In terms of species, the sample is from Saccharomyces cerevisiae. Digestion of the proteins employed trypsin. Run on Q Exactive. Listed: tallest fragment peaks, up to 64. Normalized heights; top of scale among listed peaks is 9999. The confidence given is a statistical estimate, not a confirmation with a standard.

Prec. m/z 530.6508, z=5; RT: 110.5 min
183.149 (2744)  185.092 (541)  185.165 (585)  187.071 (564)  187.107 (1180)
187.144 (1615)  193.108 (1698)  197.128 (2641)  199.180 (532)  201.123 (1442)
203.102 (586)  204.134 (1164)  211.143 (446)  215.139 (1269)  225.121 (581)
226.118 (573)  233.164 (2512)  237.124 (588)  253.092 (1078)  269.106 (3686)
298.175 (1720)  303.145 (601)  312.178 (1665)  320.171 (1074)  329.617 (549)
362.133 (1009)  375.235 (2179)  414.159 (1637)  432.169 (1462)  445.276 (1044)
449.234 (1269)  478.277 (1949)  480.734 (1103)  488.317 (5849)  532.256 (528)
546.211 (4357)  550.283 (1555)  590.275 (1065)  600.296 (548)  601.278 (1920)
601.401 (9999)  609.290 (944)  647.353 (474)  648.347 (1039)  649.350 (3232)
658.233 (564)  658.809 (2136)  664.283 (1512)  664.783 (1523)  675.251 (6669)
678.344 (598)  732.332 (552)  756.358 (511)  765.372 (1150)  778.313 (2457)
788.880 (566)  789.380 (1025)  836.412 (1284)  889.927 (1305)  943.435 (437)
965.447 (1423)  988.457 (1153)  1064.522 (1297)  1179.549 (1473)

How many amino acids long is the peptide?
22 residues long.

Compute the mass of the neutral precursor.
By the relation M = (m/z − 1.00728) × 5, M is 2648.218 Da.

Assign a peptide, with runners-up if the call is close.
HMYNEPVTTLFHDVEASQTHHR - firm

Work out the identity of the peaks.
  675.25 b5
  546.21 b4
  269.11 b2
  658.81 y11²⁺
  298.18 int. PVT
  312.18 y2
  414.16 b3-H2O
  550.28 y4
  1179.55 y10
  432.17 b3
  965.45 y8
  889.93 y15²⁺
  1064.52 y9
  836.41 y7
  449.23 y3
  765.37 y6
  590.28 y10²⁺
  789.38 y13²⁺+i
  678.34 y5
  225.12 y3²⁺
  788.88 y13²⁺
  658.23 b5-NH3
  732.33 y12²⁺
  329.62 b5-NH3²⁺

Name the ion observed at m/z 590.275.
Identity of m/z 590.275: y10²⁺ - the last 10 residues (DVEASQTHHR), charge 2+.

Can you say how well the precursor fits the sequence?
By calculation the m/z is 530.6511, which means an error of -0.5 ppm.